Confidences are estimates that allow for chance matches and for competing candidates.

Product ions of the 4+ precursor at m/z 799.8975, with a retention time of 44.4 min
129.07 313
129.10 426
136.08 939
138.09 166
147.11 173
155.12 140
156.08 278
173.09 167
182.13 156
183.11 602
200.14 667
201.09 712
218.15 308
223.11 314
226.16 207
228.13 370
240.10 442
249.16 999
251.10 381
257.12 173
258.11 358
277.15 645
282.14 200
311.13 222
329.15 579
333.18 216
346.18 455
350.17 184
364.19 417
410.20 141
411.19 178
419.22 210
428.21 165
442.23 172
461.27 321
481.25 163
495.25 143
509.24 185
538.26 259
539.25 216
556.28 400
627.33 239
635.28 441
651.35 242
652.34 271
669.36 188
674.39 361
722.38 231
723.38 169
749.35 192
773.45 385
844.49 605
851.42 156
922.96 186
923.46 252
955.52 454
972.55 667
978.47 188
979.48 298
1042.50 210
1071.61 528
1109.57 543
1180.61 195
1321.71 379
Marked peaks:
* 129.10 = y1-H2O
* 147.11 = y1
* 200.14 = a2
* 228.13 = b2
* 282.14 = b3-NH3
* 311.13 = internal-AEQ-H2O
* 329.15 = internal-AEQ
* 410.20 = b4-H2O
* 411.19 = b4-NH3
* 419.22 = y4
* 428.21 = b4
* 442.23 = internal-AEQL
* 538.26 = b5-H2O
* 627.33 = y6
* 651.35 = b6-H2O
* 652.34 = b6-NH3
* 669.36 = b6
* 722.38 = b7-H2O
* 723.38 = b7-NH3
* 851.42 = b8-H2O
* 922.96 = y17++
* 923.46 = y17++ M+1
* 978.47 = y18-NH3++
* 979.48 = b9-H2O
* 1042.50 = y19-NH3++
* 1109.57 = y10
* 1180.61 = y11
Best candidate: QVAEQLAEQVQQAQQAEHAPKQEAHQGSK
Confidence: 0.90
Modified residues: none
Molecular formula: C133H214N44O48
Calculated mass: 3195.5657 Da
Share of listed intensity explained: 34%
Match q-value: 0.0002
Observed mass: 3195.561 Da
Order not fixed by the main ion series: Q1-V2, A3-E4, Q5-L6, A7-Q12, A13-H18, P20-E23, A24-H25, Q26-S28
Probable second peptide in the scan: LYSYVQAVNVKDAK, charge 2, m/z 799.43; its peaks: y2 218.15, b2 277.15, y3 333.18, b3 364.19, y4 461.27, y6 674.39, y7 773.45, y8 844.49, y9 972.55, y10 1071.61, y12 1321.71

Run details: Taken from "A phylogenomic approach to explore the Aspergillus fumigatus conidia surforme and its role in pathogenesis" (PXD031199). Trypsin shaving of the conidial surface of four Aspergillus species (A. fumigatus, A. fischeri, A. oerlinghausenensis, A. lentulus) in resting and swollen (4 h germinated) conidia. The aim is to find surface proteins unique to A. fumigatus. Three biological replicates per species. The digesting enzyme was trypsin. Instrument: Q Exactive HF.